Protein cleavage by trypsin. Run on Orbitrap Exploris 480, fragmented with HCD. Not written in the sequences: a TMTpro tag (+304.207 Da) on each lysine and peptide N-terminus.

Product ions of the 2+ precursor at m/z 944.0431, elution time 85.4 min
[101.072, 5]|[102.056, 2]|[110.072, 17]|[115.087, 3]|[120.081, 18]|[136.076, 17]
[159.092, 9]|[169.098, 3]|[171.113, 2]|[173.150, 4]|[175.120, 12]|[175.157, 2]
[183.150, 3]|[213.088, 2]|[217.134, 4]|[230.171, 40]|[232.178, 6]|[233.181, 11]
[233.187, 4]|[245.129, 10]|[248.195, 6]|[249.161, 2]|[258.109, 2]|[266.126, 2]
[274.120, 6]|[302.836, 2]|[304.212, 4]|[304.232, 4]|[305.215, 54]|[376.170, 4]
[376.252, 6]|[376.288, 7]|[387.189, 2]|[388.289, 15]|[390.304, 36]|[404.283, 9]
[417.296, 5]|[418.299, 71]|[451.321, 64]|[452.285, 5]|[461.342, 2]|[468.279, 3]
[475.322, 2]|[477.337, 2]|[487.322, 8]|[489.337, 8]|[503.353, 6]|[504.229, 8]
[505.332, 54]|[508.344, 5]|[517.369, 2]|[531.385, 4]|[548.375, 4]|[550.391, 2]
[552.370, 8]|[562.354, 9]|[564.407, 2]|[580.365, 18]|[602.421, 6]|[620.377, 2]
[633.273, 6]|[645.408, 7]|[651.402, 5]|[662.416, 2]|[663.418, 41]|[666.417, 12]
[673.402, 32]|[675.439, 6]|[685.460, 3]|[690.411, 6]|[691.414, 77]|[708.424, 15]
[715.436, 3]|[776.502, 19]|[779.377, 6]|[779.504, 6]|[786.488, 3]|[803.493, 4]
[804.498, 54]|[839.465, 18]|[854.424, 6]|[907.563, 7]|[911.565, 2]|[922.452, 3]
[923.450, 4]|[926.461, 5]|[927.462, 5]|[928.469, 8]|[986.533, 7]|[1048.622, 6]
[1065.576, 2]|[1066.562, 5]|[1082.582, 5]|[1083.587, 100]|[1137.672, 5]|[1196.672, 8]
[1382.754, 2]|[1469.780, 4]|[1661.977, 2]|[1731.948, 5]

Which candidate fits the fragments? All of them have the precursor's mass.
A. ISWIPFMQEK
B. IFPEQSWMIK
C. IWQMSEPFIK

A. Matched fragment ions of the b and y series: 14 for A, 5 for B and 4 for C.

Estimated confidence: near certain, 99%
Ion assignments:
y1 451.321
y2 580.365
y3 708.424
y4 839.465
y5 986.533
y6 1083.587
y7 1196.672
y8 1382.754
y9 1469.780
b1 418.299
b2 505.332
b3 691.414
b4 804.498
b6 1048.622
y2-H2O 562.354
y3-H2O 690.411
y6-H2O 1065.576
y6-NH3 1066.562
b2-H2O 487.322
b3-H2O 673.402
b4-H2O 786.488
a1 390.304
a2 477.337
a3 663.418
a4 776.502
internal PF-CO 217.134
internal PF 245.129
internal QE 258.109
internal SW 274.120
internal PFM 376.170
internal PFMQ 504.229
internal PFMQE 633.273
imm(Q) 101.072
imm(E) 102.056
imm(F) 120.081
imm(W) 159.092
whole tag 305.215